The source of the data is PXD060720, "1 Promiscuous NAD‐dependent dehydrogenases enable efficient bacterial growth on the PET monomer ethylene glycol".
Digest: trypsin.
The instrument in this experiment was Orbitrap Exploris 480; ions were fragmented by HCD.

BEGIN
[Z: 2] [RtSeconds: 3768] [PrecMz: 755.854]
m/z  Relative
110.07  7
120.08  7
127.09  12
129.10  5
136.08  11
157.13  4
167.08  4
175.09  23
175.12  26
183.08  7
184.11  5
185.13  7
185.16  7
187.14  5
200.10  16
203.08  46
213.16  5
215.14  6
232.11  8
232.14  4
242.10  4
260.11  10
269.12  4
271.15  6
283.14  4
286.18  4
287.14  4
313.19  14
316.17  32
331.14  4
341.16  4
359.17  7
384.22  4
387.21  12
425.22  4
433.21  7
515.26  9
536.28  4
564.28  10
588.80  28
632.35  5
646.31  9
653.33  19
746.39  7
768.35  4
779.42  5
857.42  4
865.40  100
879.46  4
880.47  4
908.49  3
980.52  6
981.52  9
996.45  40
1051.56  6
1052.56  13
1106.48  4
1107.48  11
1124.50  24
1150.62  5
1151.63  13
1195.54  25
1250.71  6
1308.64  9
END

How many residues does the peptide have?
It has 13 residues.

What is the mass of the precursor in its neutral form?
Neutral mass: 1509.693 Da; formula: (m/z − 1.00728) × 2.

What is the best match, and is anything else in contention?
AMLAQMPDSYLDR
Confidence in the match: high

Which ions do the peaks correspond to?
175.12 → y1
653.33 → y5
768.35 → y6
865.40 → y7
433.21 → y7 2+
996.45 → y8
1124.50 → y9
1195.54 → y10
1308.64 → y11
203.08 → b2
316.17 → b3
387.21 → b4
515.26 → b5
646.31 → b6
1107.48 → y9-NH3
175.09 → a2
157.13 → internal LA-CO
185.13 → internal LA
200.10 → internal AQ
313.19 → internal LAQ
331.14 → internal AQM
136.08 → immonium Y
Probable co-eluting peptide: QMVVATTFASNIAR [z=2] - b2 260.11, b3 359.17, y8 879.46, y9 980.52, y10 1051.56, y11 1150.62